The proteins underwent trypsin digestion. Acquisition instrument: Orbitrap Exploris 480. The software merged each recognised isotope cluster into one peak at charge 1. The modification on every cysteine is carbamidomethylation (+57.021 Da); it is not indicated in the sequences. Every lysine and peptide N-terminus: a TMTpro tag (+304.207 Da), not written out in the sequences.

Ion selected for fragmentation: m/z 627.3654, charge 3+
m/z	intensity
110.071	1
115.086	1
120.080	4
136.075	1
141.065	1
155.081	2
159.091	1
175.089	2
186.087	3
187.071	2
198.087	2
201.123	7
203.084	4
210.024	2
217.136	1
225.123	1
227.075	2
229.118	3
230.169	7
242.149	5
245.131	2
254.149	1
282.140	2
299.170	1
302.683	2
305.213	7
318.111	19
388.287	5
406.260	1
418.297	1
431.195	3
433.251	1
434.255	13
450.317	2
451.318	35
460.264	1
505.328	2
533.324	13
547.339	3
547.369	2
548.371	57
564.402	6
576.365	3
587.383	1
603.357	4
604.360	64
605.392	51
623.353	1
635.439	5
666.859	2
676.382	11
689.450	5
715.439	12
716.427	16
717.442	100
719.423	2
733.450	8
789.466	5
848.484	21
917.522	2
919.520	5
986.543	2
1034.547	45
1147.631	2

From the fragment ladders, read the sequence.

The precursor m/z of 627.3654 at charge 3+ translates to a neutral mass of 1879.074 Da.

The y ions, taken from the C-terminus, build up from water plus a proton (19.018):
y1 451.318: +432.300 = K(+304.21)
y2 548.371: +97.053 = P
y3 605.392: +57.021 = G
y4 733.450: +128.058 = Q
Remaining mass between the last y ion and MH+: 1146.63 = an open gap

Start at 1.007 (a proton) and follow the b series from the N-terminus:
b1 434.255: +433.248 = E with the terminal +304.21
b2 533.324: +99.069 = V
b3 604.360: +71.036 = A
b4 717.442: +113.082 = L/I
b5 848.484: +131.042 = M
b6 919.520: +71.036 = A
b7 1034.547: +115.027 = D
b8 1147.631: +113.084 = L/I

It matches EVAIMADLQGPK, which is 1879.073 Da by calculation. The ladders do not distinguish L from I.

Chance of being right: 99%
Fragment assignments:
b4+	717.442
b3+	604.360
y2+	548.371
y3+	605.392
b7+	1034.547
y1+	451.318
b5+	848.484
int(MAD)	318.111
y4-NH3+	716.427
b2+	533.324
b1+	434.255
y4-H2O+	715.439
y4+	733.450
int(DL-CO)	201.123
whole tag	305.213
int(LQ)	242.149
b6+	919.520
a4+	689.450
int(MA)	203.084
int(DL)	229.118
int(QG)	186.087
int(IMAD)	431.195
a3+	576.365
int(MA-CO)	175.089
a2+	505.328
int(AD)	187.071
int(IM)	245.131
int(GP)	155.081
b8+	1147.631
int(LQG)	299.170
y3-H2O+	587.383
a1+	406.260
int(IM-CO)	217.136